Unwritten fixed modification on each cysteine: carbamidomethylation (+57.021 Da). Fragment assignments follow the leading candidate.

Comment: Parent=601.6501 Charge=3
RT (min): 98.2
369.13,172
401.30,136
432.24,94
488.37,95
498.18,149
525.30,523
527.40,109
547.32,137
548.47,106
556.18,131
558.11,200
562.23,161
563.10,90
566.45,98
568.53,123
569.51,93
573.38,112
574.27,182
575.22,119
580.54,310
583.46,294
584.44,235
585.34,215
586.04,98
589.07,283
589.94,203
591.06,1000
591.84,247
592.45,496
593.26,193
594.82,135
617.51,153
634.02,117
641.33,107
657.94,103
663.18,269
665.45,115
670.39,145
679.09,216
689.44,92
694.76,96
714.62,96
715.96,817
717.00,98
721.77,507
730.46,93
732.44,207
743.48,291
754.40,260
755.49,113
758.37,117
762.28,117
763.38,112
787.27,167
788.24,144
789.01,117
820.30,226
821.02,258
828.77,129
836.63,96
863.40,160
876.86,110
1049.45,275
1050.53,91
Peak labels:
y6: 732.44
y7 +M: 863.40
y7^2: 432.24
y8 +W: 1049.45
y8^2: 525.30
b7: 754.40
b11^2: 665.45
b12^2 +T: 715.96
b7 M+1: 755.49
y8 M+1: 1050.53
Candidate peptides:
- VKPDNTVWMEETILK (confidence 99%)
Chemical formula: C81H131N19O25S
Calculated monoisotopic mass: 1801.9284 Da
Precursor mass error: +0.0 ppm
Bonds covered: 5 of 14

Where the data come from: Derived from Magallana gigas. Conditions of this sample: material: gill mitochondria; extract: phosphoprotein-enriched mitochondrial proteins. Proteins were proteolysed with trypsin. Fragmentation technique: CID. Fragments were measured at unit resolution, so match them within 0.5 m/z.